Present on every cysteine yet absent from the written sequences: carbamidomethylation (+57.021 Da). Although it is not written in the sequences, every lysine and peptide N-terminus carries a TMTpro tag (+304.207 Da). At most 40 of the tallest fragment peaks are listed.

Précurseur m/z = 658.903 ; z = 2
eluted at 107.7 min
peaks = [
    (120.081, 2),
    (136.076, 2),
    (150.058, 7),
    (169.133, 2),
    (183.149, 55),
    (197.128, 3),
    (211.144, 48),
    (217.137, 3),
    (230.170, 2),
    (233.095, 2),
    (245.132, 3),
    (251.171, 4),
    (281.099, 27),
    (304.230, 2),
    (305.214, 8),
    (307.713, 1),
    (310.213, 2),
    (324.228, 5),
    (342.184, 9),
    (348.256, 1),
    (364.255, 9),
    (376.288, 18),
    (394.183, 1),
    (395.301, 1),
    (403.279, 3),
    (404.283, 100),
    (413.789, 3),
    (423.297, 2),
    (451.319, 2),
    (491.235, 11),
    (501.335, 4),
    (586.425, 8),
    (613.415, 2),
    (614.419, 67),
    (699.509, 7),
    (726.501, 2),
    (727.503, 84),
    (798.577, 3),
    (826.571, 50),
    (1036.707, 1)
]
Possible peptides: {"VPIIVPIMM": "99%"}
Modifications: only the fixed ones
Molecular formula: C56[13C]7H110N10[15N]2O13S2
Intensity explained: 93%
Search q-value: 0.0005
Precursor neutral mass: 1315.791 Da
Order not shown by the fragments: none
Peaks accounted for:
150.058,y1
281.099,y2
394.183,y3
491.235,y4
404.283,b1
501.335,b2
614.419,b3
727.503,b4
826.571,b5
1036.707,b7
376.288,a1
586.425,a3
699.509,a4
798.577,a5
169.133,int(VP-CO)
183.149,int(PI-CO)
197.128,int(VP)
211.144,int(PI)
217.137,int(IM-CO)
245.132,int(IM)
310.213,int(IVP)
324.228,int(PII)
342.184,int(PIM)
423.297,int(PIIV)
305.214,whole tag

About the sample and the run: Sample species: Rattus norvegicus. The sample: material: hippocampus; time: young adult (8 weeks old at start); tmt mix: ethanol gavage and water gavage rats; fraction: 24. Digestion protease: trypsin. Spectrometer: Q Exactive HF.